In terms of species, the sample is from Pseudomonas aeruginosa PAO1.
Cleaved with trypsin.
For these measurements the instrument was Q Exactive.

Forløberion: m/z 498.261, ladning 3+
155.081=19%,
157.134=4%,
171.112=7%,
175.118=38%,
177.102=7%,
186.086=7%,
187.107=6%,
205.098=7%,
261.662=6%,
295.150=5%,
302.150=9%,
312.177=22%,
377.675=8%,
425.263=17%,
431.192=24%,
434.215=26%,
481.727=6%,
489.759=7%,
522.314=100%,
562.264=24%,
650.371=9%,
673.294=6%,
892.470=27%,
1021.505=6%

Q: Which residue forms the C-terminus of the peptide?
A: R = arginine.

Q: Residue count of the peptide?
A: Peptide length = 14 residues.

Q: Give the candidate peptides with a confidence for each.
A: VAPGFEGGQQPLHR (0.99)

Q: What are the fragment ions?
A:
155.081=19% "int. PG",
157.134=4% "n/a",
171.112=7% "b2",
175.118=38% "y1",
177.102=7% "int. GF-CO",
186.086=7% "int. GQ",
187.107=6% "n/a",
205.098=7% "int. GF",
261.662=6% "y4 2+",
295.150=5% "y2-NH3",
302.150=9% "int. PGF",
312.177=22% "y2",
377.675=8% "n/a",
425.263=17% "y3",
431.192=24% "int. PGFE",
434.215=26% "n/a",
481.727=6% "n/a",
489.759=7% "n/a",
522.314=100% "y4",
562.264=24% "n/a",
650.371=9% "y5",
673.294=6% "n/a",
892.470=27% "y8",
1021.505=6% "y9"

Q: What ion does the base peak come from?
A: m/z 522.314 is identified as y4, representing the last 4 residues (PLHR), charge 1+.

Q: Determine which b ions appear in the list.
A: b2.

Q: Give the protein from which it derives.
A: Large ribosomal subunit protein uL15 (rplO, Q9HWF4), residues 46 to 59.

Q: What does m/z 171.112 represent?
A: At m/z 171.112: b2, corresponding to the first 2 residues (VA), charge 1+.